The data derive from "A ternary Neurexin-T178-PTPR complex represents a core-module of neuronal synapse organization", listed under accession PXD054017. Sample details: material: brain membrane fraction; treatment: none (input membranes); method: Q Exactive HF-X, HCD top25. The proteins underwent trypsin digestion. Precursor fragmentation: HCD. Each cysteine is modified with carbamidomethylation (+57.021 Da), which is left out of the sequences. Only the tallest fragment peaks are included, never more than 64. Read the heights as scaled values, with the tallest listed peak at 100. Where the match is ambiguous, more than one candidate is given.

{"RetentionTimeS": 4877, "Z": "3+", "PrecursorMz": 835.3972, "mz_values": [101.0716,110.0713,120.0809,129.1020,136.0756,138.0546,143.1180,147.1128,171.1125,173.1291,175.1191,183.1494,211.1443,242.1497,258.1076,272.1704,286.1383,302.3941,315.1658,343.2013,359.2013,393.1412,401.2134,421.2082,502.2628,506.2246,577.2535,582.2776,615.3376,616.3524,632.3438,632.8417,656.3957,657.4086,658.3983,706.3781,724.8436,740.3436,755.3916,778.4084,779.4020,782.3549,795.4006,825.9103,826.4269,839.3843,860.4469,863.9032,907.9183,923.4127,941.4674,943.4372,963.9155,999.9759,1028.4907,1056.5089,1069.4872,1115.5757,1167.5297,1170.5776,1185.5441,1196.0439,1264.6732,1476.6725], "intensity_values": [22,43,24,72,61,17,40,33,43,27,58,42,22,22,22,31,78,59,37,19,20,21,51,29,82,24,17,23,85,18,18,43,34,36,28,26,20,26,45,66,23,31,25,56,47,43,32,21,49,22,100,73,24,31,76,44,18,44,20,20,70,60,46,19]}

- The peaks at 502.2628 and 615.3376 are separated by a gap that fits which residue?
  Gap 113.0748: leucine or isoleucine (L/I), residue mass 113.0841.

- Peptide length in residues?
  The peptide has 21 residues.

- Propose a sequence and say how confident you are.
  IGDYGLAHSNYKEDYYLTPER (very high, 99%)

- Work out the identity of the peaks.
  y7 at 941.4674 | y5 at 615.3376 | y4 at 502.2628 | b3 at 286.1383 | b10 at 1028.4907 | y15++ at 943.4372 | y9 at 1185.5441 | y6 at 778.4084 | Imm-Y at 136.0756 | y20++ at 1196.0439 | y1 at 175.1191 | y3 at 401.2134 | y14++ at 907.9183 | y8 at 1056.5089 | b2 at 171.1125 | Imm-H at 110.0713 | y13++ at 839.3843 | a2 at 143.1180 | b14++ at 782.3549 | y16++ at 999.9759 | int(YKE) at 421.2082 | y18+++ at 740.3436 | b5 at 506.2246 | y6 iso1 at 779.4020 | int(GLA) at 242.1497 | b15++ at 863.9032 | int(GDYG) at 393.1412 | b13++ at 724.8436 | y19++ at 1167.5297 | y11 at 1476.6725